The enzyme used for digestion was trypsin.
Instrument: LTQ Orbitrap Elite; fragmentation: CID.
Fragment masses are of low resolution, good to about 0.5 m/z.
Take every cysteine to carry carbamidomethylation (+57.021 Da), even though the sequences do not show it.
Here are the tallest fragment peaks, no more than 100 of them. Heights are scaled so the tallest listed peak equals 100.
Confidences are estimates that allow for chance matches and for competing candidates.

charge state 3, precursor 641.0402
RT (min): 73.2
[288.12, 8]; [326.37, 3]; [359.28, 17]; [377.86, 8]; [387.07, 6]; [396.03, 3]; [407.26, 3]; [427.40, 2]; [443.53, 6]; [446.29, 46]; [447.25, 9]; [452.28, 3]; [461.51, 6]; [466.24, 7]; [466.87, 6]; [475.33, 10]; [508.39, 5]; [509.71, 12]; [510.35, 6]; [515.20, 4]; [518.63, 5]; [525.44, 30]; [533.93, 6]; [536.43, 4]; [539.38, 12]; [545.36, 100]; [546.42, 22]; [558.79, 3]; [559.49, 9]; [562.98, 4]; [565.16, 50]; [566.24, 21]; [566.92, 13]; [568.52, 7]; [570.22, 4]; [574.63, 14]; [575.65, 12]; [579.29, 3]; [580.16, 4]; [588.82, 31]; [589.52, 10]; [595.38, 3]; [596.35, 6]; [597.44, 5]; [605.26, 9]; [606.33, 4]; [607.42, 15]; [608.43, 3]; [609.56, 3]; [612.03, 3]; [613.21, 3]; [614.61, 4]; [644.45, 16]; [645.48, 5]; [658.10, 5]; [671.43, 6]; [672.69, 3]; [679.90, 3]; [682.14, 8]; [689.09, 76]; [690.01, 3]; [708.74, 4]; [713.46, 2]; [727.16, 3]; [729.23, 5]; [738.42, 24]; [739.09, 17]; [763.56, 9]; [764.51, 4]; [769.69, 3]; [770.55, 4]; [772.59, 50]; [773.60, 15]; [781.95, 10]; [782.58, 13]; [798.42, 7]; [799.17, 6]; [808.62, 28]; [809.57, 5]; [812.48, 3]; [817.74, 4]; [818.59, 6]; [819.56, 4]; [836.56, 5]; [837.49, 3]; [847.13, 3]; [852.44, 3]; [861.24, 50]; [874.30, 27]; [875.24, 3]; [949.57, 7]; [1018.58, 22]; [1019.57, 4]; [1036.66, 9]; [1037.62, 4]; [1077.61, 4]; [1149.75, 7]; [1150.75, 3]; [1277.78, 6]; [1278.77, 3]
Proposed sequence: SLPPIVK[+27.9949]DASIQVVSAIR (0.90)
Theoretical neutral mass: 1920.1044 Da
Matched intensity: 58%
Bonds covered: 13 of 17
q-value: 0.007
What each peak is:
- 359.28: y3
- 446.29: y4
- 447.25: y4 M+1
- 475.33: b9^2
- 508.39: b5
- 509.71: y14^3 or b10-18^2
- 545.36: y5
- 546.42: y5 M+1
- 574.63: y16^3
- 607.42: b6
- 608.43: b6 M+1
- 644.45: y6
- 645.48: y6 M+1
- 658.10: y12^2
- 689.09: b13^2
- 738.42: b14^2
- 763.56: b7
- 764.51: b7 M+1
- 772.59: y7
- 773.60: y7 M+1
- 781.95: b15^2
- 808.62: b16-18^2
- 812.48: y15^2
- 861.24: y16^2
- 874.30: b17^2
- 949.57: b9
- 1018.58: b10-18
- 1036.66: b10
- 1037.62: b10 M+1
- 1149.75: b11
- 1150.75: b11 M+1
- 1277.78: b12
- 1278.77: b12 M+1